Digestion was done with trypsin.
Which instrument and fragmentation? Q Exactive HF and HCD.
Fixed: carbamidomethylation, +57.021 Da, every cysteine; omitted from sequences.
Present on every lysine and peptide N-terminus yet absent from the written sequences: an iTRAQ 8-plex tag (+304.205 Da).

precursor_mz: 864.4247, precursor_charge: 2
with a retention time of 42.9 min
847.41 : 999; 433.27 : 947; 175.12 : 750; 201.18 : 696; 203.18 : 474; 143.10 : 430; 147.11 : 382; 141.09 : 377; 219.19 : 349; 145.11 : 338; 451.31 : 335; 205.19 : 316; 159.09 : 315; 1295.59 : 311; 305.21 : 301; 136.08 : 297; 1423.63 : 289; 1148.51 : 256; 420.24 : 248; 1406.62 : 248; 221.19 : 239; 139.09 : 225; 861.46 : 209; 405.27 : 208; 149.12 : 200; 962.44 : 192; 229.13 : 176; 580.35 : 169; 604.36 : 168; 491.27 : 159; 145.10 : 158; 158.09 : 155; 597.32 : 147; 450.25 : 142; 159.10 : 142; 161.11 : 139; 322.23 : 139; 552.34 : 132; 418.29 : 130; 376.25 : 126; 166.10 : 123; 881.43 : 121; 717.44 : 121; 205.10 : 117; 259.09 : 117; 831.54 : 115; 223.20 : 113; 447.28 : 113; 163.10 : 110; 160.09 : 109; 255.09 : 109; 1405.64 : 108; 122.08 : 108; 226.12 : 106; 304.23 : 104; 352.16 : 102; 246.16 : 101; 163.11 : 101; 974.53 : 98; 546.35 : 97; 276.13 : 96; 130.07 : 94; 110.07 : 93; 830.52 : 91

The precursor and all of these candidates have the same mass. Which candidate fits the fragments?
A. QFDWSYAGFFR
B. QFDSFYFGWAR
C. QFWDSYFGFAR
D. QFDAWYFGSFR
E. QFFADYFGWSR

The answer is C, QFWDSYFGFAR. Matching b and y ions: 8 for A, 6 for B, 11 for C, 6 for D and 5 for E.

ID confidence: 0.99
Ions assigned: 136.08 = imm Y, 158.09 = y1-NH3, 159.09 = imm W, 175.12 = y1, 229.13 = y2-NH3, 246.16 = y2, 276.13 = GFA internal, 352.16 = FGF internal, 405.27 = a1, 433.27 = b1, 450.25 = y4, 552.34 = a2, 580.35 = b2, 597.32 = y5, 847.41 = y7, 881.43 = b4, 962.44 = y8, 1148.51 = y9, 1295.59 = y10